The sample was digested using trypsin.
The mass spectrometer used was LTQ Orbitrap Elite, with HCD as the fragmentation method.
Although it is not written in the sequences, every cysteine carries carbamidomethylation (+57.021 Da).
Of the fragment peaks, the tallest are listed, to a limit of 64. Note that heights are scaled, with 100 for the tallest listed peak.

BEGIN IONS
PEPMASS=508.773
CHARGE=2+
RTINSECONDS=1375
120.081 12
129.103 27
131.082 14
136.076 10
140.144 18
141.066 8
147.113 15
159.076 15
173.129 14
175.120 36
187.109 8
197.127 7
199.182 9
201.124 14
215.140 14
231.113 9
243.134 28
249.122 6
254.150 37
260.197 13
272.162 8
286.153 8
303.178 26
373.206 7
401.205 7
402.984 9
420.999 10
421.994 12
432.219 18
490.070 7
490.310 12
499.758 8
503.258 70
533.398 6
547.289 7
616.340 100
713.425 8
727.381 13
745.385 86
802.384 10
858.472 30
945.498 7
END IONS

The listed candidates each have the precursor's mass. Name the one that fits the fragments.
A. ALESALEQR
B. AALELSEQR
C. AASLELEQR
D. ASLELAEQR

Selected: D, ASLELAEQR. The number of matched b and y ions is 6 for A, 4 for B, 4 for C and 11 for D.

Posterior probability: 0.99
Annotated peaks:
m/z 616.340: y5
m/z 745.385: y6
m/z 503.258: y4
m/z 254.150: b3-18
m/z 175.120: y1
m/z 858.472: y7
m/z 243.134: internal-LE
m/z 303.178: y2
m/z 432.219: y3
m/z 159.076: b2
m/z 215.140: internal-LE-28
m/z 201.124: internal-SL
m/z 173.129: internal-SL-28
m/z 131.082: a2
m/z 727.381: y6-18
m/z 141.066: b2-18
m/z 272.162: b3
m/z 286.153: y2-17
m/z 945.498: y8
m/z 401.205: b4